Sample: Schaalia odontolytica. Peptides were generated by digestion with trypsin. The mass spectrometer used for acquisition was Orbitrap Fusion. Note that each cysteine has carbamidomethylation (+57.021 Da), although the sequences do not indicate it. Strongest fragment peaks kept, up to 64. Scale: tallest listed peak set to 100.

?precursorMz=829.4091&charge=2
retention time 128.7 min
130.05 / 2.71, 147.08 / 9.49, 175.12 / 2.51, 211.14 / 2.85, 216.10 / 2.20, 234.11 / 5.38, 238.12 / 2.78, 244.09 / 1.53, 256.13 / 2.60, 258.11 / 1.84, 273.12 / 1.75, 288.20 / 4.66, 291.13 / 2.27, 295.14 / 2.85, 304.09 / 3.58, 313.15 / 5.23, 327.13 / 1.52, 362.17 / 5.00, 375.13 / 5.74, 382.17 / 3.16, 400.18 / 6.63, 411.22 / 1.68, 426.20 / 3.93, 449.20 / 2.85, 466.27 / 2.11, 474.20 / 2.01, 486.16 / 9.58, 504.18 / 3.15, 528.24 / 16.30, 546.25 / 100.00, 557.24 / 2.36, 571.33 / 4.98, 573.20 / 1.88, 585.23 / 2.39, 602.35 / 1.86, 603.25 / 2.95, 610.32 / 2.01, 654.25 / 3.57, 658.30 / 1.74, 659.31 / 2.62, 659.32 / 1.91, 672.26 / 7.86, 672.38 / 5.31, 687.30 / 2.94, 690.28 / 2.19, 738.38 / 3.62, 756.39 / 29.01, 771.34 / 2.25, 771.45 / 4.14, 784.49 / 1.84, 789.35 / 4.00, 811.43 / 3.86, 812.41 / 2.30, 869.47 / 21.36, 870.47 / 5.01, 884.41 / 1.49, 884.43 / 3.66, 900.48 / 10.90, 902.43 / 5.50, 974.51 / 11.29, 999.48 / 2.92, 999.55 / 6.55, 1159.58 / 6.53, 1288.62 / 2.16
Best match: EAGMDVSVLPIPSAGSQ
Assignment confidence: confident
Theoretical neutral mass: 1656.8029 Da; Mass error: +0.5 ppm; Backbone bonds with an ion: 13 of 16; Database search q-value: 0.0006; Source protein: ABC transporter substrate-binding protein (APY09_06045, A0A0V8RSD4); Precursor neutral mass: 1656.804 Da; Specificity: one end was not made by the enzyme
What each peak is: y1-NH3+ 130.05, y1+ 147.08, LP internal 211.14, y2-H2O+ 216.10, y2+ 234.11, PSA-H2O internal 238.12, PSA internal 256.13, b3+ 258.11, y3-H2O+ 273.12, y3+ 291.13, GMD internal 304.09, PSAG internal 313.15, y4+ 362.17, AGMD internal 375.13, PSAGS internal 400.18, y5+ 449.20, PIPSA internal 466.27, b5-H2O+ 486.16, b5+ 504.18, y6-H2O+ 528.24, y6+ 546.25, b6-H2O+ 585.23, b6+ 603.25, b7-H2O+ 672.26, b7+ 690.28, y8-H2O+ 738.38, y8+ 756.39, b8-H2O+ 771.34, b8+ 789.35, y9+ 869.47, b9-H2O+ 884.41, b9+ 902.43, b10+ 999.48